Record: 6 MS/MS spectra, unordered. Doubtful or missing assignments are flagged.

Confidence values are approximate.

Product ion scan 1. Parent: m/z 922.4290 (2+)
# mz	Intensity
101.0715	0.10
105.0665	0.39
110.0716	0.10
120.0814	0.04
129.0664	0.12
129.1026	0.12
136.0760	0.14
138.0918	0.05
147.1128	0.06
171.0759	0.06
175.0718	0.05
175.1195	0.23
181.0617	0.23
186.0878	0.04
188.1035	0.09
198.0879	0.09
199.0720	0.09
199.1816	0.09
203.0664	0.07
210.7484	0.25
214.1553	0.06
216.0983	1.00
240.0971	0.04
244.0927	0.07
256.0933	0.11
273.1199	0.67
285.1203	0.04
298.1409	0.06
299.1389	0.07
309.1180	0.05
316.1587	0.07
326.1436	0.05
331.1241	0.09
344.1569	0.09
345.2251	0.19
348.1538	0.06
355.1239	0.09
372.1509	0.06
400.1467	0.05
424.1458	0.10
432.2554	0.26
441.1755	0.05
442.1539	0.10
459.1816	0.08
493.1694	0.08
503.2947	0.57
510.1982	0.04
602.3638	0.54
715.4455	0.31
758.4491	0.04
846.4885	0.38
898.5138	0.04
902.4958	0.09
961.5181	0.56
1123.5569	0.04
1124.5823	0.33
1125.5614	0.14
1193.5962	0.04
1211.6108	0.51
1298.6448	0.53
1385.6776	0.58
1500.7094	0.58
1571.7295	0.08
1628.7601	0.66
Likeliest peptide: SQGADSSSFDM[Oxidation]IVASGLR
Posterior probability: 99%
Ions assigned: 175.1195 (y1), 345.2251 (y3), 432.2554 (y4), 503.2947 (y5), 602.3638 (y6), 715.4455 (y7), 1124.5823 (y10), 1211.6108 (y11), 1298.6448 (y12), 1385.6776 (y13), 1500.7094 (y14), 1571.7295 (y15), 1628.7601 (y16), 216.0983 (b2), 273.1199 (b3), 344.1569 (b4), 459.1816 (b5), 1193.5962 (y11-H2O), 198.0879 (b2-H2O), 199.0720 (b2-NH3), 256.0933 (b3-NH3), 326.1436 (b4-H2O), 441.1755 (b5-H2O), 442.1539 (b5-NH3), 188.1035 (a2), 129.0664 (internal-GA), 175.0718 (internal-SS), 186.0878 (internal-QG), 203.0664 (internal-DS), 244.0927 (internal-GAD), 331.1241 (internal-GADS), 372.1509 (internal-QGAD), 101.0715 (immonium Q), 120.0814 (immonium F)

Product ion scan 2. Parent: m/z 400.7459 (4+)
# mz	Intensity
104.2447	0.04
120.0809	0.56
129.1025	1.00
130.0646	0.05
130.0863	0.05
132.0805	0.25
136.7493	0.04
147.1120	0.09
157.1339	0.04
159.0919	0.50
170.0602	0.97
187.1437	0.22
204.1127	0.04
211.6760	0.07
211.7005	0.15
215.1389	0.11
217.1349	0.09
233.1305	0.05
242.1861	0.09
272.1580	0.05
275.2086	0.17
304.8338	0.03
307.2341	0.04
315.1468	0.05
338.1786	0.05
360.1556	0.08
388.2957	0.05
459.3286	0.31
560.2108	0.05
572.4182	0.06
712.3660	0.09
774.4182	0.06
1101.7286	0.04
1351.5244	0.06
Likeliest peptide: WQIKPFDLIALKK
Posterior probability: 99%
Ions assigned: 147.1120 (y1), 275.2086 (y2), 388.2957 (y3), 459.3286 (y4), 572.4182 (y5), 315.1468 (b2), 129.1025 (y1-H2O), 130.0863 (y1-NH3), 360.1556 (internal-PFD), 120.0809 (immonium F), 159.0919 (immonium W)

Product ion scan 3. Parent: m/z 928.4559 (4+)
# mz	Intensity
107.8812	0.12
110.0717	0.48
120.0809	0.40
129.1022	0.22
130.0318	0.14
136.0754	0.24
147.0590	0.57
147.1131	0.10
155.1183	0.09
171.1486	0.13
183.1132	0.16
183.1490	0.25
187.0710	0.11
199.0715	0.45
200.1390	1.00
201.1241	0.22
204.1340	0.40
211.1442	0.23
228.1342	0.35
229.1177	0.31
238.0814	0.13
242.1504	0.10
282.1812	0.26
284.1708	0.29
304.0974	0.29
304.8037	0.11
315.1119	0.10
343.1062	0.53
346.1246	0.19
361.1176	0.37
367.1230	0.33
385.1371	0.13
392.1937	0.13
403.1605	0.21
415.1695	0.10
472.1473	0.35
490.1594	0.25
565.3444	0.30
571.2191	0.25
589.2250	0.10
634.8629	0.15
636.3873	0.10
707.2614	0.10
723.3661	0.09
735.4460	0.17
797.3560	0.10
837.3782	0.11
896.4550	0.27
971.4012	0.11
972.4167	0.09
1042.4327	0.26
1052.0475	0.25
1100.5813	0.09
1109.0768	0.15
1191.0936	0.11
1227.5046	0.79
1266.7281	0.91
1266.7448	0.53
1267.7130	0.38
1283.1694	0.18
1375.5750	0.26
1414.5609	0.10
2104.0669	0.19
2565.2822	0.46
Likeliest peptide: EGC[+71.0371]EVVETDLGEYILQIDDHDPPSHIVAPALHK
Posterior probability: 90%
Ions assigned: 147.1131 (y1), 284.1708 (y2), 565.3444 (y5), 636.3873 (y6), 735.4460 (y7), 1266.7281 (y12), 1052.0475 (y19++), 2565.2822 (y23), 1283.1694 (y23++), 187.0710 (b2), 361.1176 (b3), 490.1594 (b4), 589.2250 (b5), 129.1022 (y1-H2O), 343.1062 (b3-H2O), 472.1473 (b4-H2O), 571.2191 (b5-H2O), 282.1812 (internal-PAL), 346.1246 (internal-ETD), 403.1605 (internal-C[+71.0371]EV), 110.0717 (immonium H), 136.0754 (immonium Y)

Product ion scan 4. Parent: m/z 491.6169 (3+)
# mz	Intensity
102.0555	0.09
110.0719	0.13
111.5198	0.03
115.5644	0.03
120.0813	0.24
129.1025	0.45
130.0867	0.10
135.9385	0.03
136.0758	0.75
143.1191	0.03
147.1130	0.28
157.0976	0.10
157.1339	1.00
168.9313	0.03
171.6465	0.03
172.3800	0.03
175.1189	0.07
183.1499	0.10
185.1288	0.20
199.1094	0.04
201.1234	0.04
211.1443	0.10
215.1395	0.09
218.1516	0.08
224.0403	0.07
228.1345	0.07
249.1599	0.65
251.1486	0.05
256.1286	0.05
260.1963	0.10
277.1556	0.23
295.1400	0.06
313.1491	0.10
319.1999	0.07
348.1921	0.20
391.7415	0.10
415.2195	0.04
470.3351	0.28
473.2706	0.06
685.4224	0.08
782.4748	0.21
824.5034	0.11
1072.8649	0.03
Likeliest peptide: AIYIETPTNPLLK
Posterior probability: 99%
Ions assigned: 147.1130 (y1), 260.1963 (y2), 470.3351 (y4), 685.4224 (y6), 782.4748 (y7), 391.7415 (y7++), 185.1288 (b2), 348.1921 (b3), 129.1025 (y1-H2O), 130.0867 (y1-NH3), 157.1339 (a2), 183.1499 (internal-PL-CO), 199.1094 (internal-TP), 211.1443 (internal-PL), 249.1599 (internal-IY-CO), 277.1556 (internal-IY), 295.1400 (internal-PTN-H2O), 313.1491 (internal-PTN), 102.0555 (immonium E), 136.0758 (immonium Y)

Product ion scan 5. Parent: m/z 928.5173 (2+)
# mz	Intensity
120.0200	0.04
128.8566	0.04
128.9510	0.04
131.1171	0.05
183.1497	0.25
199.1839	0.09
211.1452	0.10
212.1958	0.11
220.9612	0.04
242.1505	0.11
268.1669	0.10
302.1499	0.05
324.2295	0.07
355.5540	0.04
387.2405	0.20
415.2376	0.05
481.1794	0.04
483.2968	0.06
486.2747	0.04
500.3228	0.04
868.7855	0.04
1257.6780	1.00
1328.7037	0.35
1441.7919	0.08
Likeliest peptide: FGPIIAPSSDVAAQIITR
Posterior probability: 60%
Close rivals: other [40%]
Ions assigned: 1257.6780 (y12), 1328.7037 (y13), 1441.7919 (y14), 302.1499 (b3), 415.2376 (b4), 387.2405 (a4), 183.1497 (internal-PI-CO), 211.1452 (internal-PI), 242.1505 (internal-QI), 268.1669 (internal-GPI), 324.2295 (internal-PII)

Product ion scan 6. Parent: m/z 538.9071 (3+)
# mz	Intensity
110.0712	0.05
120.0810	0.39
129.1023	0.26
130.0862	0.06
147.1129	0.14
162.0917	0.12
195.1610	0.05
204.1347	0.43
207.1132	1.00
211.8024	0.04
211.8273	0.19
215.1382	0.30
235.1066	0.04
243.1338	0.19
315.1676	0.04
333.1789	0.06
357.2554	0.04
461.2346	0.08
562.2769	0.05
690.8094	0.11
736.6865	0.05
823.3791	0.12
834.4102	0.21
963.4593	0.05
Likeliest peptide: SFM[Oxidation]QEREETGAEGK
Posterior probability: 90%
Ions assigned: 147.1129 (y1), 204.1347 (y2), 333.1789 (y3), 461.2346 (y5), 562.2769 (y6), 690.8094 (y12++), 235.1066 (b2), 129.1023 (y1-H2O), 130.0862 (y1-NH3), 315.1676 (y3-H2O), 207.1132 (a2), 120.0810 (immonium F)

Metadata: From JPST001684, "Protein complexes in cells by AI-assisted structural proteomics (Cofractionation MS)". The biological source of the sample is Bacillus subtilis subsp. subtilis str. 168. Proteolysis: trypsin. Instrument of acquisition: Q Exactive.